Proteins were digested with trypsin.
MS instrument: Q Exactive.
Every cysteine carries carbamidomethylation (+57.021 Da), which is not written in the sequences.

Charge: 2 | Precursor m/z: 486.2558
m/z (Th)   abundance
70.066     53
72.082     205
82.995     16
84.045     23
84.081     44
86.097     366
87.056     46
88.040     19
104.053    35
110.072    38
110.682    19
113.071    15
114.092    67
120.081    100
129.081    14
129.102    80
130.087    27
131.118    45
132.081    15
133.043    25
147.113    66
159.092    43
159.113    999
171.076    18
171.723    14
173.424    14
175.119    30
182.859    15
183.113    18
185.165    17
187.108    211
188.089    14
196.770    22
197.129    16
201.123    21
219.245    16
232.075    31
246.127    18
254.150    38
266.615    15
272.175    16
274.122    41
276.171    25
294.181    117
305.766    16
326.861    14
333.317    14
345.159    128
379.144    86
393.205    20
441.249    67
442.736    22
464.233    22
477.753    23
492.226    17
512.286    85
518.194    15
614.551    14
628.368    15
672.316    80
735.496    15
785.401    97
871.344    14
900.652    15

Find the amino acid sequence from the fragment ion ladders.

The precursor is at m/z 486.2558, its charge is 2+, and its neutral mass is 970.497 Da.

y series (read from the C-terminus; start 19.018, water plus a proton):
y1 147.113: +128.095 = K
y2 294.181: +147.068 = F
y3 441.249: +147.068 = F
y4 512.286: +71.037 = A
y5 672.316: +160.030 = C(+57.02)
y6 785.401: +113.085 = L/I
From the last y ion to the intact peptide (MH+): 186.10 = a gap that fits S + V (order open)

Together the steps give <gap 186.10>LCAFFK, with each open stretch written as its mass. Mass does not tell L from I, so L stands for either.

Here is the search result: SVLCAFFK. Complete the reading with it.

186.10: SV, 186.100 by calculation
The peptide's calculated mass is 970.495 Da.

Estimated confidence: 99%
Fragment annotation: 72.082 [immonium V], 84.081 [immonium K-NH3], 86.097 [immonium L/I], 120.081 [immonium F], 129.102 [y1-H2O], 130.087 [y1-NH3], 133.043 [immonium C(cam)], 147.113 [y1], 159.113 [a2], 187.108 [b2], 232.075 [internal-CA], 246.127 [internal-LC-CO], 274.122 [internal-LC], 276.171 [y2-H2O], 294.181 [y2], 345.159 [internal-LCA], 379.144 [internal-CAF], 393.205 [y6^2], 441.249 [y3], 442.736 [y7^2], 492.226 [internal-LCAF], 512.286 [y4], 672.316 [y5], 785.401 [y6]